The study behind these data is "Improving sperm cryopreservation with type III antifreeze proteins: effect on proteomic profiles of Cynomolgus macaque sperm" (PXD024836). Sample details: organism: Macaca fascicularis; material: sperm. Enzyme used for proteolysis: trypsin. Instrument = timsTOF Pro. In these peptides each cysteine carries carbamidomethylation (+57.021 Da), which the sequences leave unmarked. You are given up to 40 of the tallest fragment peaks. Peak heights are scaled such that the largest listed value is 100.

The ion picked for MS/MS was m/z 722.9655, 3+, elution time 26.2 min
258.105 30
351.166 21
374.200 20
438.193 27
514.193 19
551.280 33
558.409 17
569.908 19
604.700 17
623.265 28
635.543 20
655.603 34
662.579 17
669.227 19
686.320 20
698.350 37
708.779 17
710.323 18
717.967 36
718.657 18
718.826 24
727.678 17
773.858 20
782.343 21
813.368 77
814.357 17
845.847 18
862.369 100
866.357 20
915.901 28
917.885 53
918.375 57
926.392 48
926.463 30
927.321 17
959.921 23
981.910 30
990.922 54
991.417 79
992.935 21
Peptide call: GEEQCQDHQELDFISGM(ox)K, 99%
Modifications: oxidation on M17
Formula: C88H135N25O35S2
Monoisotopic mass: 2165.8994 Da
Explained intensity: 56%
Bonds covered: 10 of 17
Order not shown by the fragments: G1-E2, Q6-E10, G16-K18
Matched peaks: 258.105 EQ internal | 351.166 y3 | 374.200 y4-CH4SO | 438.193 y4 | 551.280 y5 | 698.350 y6 | 773.858 y13-NH3^2+ | 782.343 y13^2+ | 813.368 y7 | 862.369 y14^2+ | 917.885 y15-NH3^2+ | 926.392 y15^2+ | 926.463 y8 | 981.910 y16-H2O^2+ | 990.922 y16^2+ | 991.417 y16^2+ M+1